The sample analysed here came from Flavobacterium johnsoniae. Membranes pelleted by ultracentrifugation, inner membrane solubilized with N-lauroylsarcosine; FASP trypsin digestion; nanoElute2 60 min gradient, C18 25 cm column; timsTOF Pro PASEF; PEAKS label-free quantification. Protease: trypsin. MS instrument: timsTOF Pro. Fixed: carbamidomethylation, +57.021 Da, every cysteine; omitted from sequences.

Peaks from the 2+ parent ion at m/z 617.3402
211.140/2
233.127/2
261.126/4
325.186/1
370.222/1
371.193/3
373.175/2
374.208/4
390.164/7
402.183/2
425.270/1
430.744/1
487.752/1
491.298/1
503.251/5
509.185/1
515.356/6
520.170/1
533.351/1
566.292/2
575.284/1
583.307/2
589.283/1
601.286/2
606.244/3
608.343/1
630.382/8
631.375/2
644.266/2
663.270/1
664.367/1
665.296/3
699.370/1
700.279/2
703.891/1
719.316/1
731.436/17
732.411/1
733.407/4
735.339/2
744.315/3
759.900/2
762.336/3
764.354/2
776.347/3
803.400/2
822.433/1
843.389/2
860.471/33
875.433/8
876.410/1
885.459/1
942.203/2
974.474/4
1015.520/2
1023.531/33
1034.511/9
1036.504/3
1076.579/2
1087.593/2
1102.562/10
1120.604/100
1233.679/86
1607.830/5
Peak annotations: 211.140 is b2+; 233.127 is PY-CO internal; 261.126 is PY internal; 371.193 is DGVV internal; 373.175 is TDGV internal; 374.208 is b3+; 390.164 is PYE internal; 430.744 is y8++; 503.251 is b4+; 509.185 is YETD internal; 515.356 is y5+; 606.244 is PYETD internal; 608.343 is precursor-H2O++; 630.382 is y6+; 719.316 is b6+; 731.436 is y7+; 776.347 is b7+; 860.471 is y8+; 974.474 is b9+; 1023.531 is y9+; 1102.562 is y10-H2O+; 1120.604 is y10+; 1233.679 is precursor+
Putative peptide: LPYETDGVVIK (secure, 99%)
Modified residues: none | Molecular formula: C57H92N12O18 | Monoisotopic mass: 1232.6653 Da | Error: +0.5 ppm | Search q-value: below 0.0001